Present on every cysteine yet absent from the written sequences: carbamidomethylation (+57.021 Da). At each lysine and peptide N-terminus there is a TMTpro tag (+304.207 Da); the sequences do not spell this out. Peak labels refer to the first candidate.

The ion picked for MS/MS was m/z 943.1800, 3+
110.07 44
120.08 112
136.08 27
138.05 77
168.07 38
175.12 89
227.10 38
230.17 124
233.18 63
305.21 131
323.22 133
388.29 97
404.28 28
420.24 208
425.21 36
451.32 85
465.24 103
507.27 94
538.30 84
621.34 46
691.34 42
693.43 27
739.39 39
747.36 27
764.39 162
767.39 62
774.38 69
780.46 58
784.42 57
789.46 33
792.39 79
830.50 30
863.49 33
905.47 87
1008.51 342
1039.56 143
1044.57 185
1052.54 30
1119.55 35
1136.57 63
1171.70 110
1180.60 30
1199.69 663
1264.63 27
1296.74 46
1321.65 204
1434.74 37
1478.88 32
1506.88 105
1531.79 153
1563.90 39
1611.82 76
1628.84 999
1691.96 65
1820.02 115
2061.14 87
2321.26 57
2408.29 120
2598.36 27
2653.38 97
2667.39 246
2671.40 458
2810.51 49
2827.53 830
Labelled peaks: y(1) +R at 175.12, y(3) +SY at 425.21, y(4) +L at 538.30, y(6) +PE at 764.39, y(8) +PF at 1008.51, y(9) +Q at 1136.57, y(10) +Q at 1264.63, y(11) +G at 1321.65, y(12) +L at 1434.74, y(13) +P at 1531.79, y(14) +P at 1628.84, y(15) +K at 2061.14, y(17) +PY at 2321.26, y(18) +S at 2408.29, b(1) +D at 420.24, b(2) +S at 507.27, b(4) +PY at 767.39, b(5) +K at 1199.69, b(6) +P at 1296.74, b(8) +PL at 1506.88, b(9) +G at 1563.90, b(10) +Q at 1691.96, b(11) +Q at 1820.02, y(6)-NH3 at 747.36, y(9)-NH3 at 1119.55, y(14)-NH3 at 1611.82, a(4) at 739.39, a(5) at 1171.70, a(8) at 1478.88, prec at 2827.53, int. PE at 227.10, int. PPLGQQ at 621.34, int. PYK at 693.43, int. SPYK at 780.46, imm. F at 120.08, imm. Y at 136.08, whole tag at 305.21
Candidate: DSPYKPPLGQQPFPELSYR
Certainty: 99%
Molecular formula: C119[13C]14H201N27[15N]4O36 | Precursor error: -0.7 ppm | Protein match: Myogenesis-regulating glycosidase (MYORG, A0A9F2R6D9) | Location: 227-245 | Organism: Python bivittatus

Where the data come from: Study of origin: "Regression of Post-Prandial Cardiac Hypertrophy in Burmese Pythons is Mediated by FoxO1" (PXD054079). Source organism: Python bivittatus. Sample details: material: heart ventricle tissue; mixed: pooled feeding timepoints (TMT multiplex). Protease: trypsin. Recorded on Q Exactive HF-X. The software merged each recognised isotope cluster into one peak at charge 1.